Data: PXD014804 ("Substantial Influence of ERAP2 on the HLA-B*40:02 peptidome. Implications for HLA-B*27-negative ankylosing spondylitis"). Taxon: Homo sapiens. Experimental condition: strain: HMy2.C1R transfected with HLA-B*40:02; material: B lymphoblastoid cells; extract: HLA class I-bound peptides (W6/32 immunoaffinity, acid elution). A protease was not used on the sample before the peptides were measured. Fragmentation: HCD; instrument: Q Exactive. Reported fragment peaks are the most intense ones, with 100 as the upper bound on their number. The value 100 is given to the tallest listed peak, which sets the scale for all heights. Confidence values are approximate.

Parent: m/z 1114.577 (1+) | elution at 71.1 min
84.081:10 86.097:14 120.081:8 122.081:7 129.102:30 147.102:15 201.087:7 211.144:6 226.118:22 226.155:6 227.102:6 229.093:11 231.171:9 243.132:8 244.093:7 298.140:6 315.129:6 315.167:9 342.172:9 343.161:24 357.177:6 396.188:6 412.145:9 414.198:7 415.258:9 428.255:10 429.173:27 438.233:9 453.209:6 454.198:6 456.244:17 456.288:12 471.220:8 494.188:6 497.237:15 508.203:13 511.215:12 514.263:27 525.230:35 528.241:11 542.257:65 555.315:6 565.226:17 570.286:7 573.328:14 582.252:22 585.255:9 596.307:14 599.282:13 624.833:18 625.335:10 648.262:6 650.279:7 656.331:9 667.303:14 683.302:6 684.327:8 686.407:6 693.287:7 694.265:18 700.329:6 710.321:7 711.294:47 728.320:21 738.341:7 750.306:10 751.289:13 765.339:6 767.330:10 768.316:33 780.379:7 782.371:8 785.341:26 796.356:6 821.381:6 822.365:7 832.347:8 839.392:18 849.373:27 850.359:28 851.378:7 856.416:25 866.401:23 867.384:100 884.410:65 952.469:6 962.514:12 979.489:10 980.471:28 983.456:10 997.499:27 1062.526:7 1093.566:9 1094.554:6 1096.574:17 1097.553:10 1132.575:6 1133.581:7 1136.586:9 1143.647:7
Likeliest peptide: AENNLGEGVIV (99%)
PTMs: none
Calculated monoisotopic mass: 1113.5666 Da
Bond coverage: 9 of 10
Measured neutral mass: 1113.570 Da
Order not shown by the fragments: A1-E2
Assigned peaks: y_2 231.17, y_6 573.33, y_7 686.41, b_2 201.09, b_3 315.13, b_4 429.17, b_5 542.26, b_6 599.28, b_7 728.32, b_8 785.34, b_9 884.41, b_10 997.50, y_6-H2O 555.32, b_5-NH3 525.23, b_6-NH3 582.25, b_7-NH3 711.29, b_8-H2O 767.33, b_8-NH3 768.32, b_9-H2O 866.40, b_9-NH3 867.38, b_10-H2O 979.49, b_10-NH3 980.47, a_5 514.26, a_7 700.33, a_9 856.42, prec-H2O 1096.57, prec-NH3 1097.55, internal NN 229.09, internal EN 244.09, internal GEGV 343.16, internal LGEG 357.18, internal NLGE 414.20, internal ENNL 471.22, L/I immonium 86.10